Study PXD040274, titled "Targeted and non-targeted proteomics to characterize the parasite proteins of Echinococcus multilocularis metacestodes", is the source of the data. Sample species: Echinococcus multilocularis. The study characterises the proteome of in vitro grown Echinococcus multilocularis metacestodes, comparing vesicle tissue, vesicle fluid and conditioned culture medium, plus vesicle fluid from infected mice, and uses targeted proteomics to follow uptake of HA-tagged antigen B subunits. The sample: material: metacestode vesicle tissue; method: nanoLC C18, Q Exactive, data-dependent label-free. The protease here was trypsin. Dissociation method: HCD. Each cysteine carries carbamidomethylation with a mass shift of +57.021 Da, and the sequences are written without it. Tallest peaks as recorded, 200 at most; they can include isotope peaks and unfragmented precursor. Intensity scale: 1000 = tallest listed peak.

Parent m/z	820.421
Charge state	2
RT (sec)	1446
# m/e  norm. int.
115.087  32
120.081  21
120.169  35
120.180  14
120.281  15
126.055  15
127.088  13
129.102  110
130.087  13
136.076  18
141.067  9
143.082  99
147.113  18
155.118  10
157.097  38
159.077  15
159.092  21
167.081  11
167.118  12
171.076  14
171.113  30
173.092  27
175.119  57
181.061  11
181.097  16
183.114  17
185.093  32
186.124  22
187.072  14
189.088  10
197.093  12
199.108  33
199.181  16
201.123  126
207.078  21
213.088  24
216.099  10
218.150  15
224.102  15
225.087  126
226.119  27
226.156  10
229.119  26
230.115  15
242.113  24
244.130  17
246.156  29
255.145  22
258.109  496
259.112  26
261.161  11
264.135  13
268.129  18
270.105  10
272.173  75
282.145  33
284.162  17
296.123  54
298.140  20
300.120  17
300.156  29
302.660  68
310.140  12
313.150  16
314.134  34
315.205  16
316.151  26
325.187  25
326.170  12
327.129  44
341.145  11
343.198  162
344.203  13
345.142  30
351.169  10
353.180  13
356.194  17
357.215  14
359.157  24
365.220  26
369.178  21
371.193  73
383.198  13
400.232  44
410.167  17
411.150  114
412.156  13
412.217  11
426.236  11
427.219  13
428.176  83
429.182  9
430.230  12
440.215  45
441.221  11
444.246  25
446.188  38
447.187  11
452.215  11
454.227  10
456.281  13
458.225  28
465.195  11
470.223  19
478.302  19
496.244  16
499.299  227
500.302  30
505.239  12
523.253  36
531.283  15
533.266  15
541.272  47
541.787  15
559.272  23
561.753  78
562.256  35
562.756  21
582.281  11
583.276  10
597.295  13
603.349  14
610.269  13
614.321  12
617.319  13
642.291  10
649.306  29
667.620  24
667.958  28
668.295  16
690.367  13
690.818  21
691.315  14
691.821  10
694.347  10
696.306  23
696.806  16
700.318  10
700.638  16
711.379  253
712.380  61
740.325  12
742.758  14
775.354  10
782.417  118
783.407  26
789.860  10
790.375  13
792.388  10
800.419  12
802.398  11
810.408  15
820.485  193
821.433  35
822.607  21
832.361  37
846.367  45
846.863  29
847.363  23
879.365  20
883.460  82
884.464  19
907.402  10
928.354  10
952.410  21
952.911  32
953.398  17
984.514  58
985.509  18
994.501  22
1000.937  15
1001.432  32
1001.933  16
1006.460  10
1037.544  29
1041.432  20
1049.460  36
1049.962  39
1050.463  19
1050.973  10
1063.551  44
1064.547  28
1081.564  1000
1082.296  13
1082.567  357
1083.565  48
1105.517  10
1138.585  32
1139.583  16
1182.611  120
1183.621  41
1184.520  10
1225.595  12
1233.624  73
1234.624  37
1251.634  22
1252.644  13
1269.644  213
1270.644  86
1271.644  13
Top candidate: AADISTPTTAPDVQPR - very strong, 99%
Modified residues: none; Bond coverage: 14 of 15; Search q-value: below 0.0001; Protein: Zinc finger protein (EmuJ_000896300, A0A068YDE5); Position in protein: 261-276
Peaks accounted for:
  115.09 a2
  143.08 b2
  159.08 internal-AD-CO
  171.08 internal-ST-H2O
  171.11 internal-TP-CO
  173.09 internal-TA
  175.12 y1
  181.10 internal-TP-H2O
  183.11 internal-IS-H2O
  185.09 internal-PD-CO
  187.07 internal-AD
  189.09 internal-ST
  199.11 internal-TP
  201.12 internal-IS
  213.09 internal-PD
  226.12 internal-QP
  229.12 internal-DI
  230.12 a3
  255.15 y2-NH3
  258.11 b3
  259.11 b3 M+1
  272.17 y2
  298.14 internal-DIS-H2O
  300.16 internal-ADI
  316.15 internal-DIS
  325.19 internal-VQP
  343.20 a4
  344.20 a4 M+1
  353.18 b4-H2O
  371.19 b4
  400.23 y3
  430.23 a5
  440.22 b5-H2O
  441.22 b5-H2O M+1
  458.23 b5
  499.30 y4
  500.30 y4 M+1
  559.27 b6
  583.28 internal-PTTAPD
  597.30 y5-NH3
  614.32 y5
  694.35 y6-NH3
  711.38 y6
  712.38 y6 M+1
  782.42 y7
  883.46 y8
  884.46 y8 M+1
  984.51 y9
  985.51 y9 M+1
  1063.55 y10-H2O
  1064.55 y10-H2O M+1
  1081.56 y10
  1082.57 y10 M+1
  1083.57 y10 M+2
  1182.61 y11
  1183.62 y11 M+1
  1251.63 y12-H2O
  1252.64 y12-H2O M+1
  1269.64 y12
  1270.64 y12 M+1
  1271.64 y12 M+2